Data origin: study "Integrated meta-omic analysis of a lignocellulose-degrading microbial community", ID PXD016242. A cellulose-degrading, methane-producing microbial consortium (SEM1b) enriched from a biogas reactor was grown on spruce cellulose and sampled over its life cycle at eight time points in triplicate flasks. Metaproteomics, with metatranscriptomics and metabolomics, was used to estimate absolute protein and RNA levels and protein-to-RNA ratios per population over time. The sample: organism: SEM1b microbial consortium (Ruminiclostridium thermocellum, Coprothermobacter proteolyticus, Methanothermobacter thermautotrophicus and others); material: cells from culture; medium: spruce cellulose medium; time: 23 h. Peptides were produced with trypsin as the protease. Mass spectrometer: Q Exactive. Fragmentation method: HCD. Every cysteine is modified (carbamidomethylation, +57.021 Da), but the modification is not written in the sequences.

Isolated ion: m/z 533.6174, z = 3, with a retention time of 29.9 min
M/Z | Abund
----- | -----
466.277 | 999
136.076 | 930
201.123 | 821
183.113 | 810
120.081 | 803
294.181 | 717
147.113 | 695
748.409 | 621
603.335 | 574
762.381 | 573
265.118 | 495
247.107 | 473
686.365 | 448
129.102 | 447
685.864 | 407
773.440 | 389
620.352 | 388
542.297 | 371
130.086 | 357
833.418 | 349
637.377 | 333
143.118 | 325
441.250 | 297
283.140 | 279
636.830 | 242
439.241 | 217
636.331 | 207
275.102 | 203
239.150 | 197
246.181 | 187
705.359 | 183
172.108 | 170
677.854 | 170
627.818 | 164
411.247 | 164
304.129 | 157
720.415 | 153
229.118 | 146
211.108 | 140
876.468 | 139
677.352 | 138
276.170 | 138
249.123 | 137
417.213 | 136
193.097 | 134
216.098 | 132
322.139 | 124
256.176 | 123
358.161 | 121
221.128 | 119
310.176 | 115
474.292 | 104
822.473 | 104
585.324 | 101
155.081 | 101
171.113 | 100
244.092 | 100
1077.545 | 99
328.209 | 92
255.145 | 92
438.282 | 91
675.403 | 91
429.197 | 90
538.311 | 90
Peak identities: 147.11 y1; 294.18 y2; 441.25 y3; 221.13 y3^2; 542.30 y4; 705.36 y5; 762.38 y6; 833.42 y7; 417.21 y7^2; 636.33 y11^2; 685.86 y12^2; 229.12 b2; 129.10 y1-H2O; 130.09 y1-NH3; 276.17 y2-H2O; 627.82 y11-NH3^2; 677.35 y12-NH3^2; 211.11 b2-H2O; 310.18 b3-H2O; 466.28 b4-H2O; 620.35 b6-H2O; 748.41 b7-H2O; 876.47 b9-H2O; 201.12 a2; 155.08 internal PG; 247.11 internal YT-H2O; 249.12 internal TF; 256.18 internal VR; 265.12 internal YT; 283.14 internal PGQ; 304.13 internal GYT-H2O; 322.14 internal GYT; 439.24 internal RPGQ; 120.08 F immonium; 136.08 Y immonium; 636.83 y11^2 isotope; 677.85 y12-NH3^2 isotope; 686.37 y12^2 isotope
Best match: EVVRPGQAGYTFFK
How sure: 99%
Modifications: none
Matched intensity: 73%
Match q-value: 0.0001
Organism: Acetivibrio thermocellus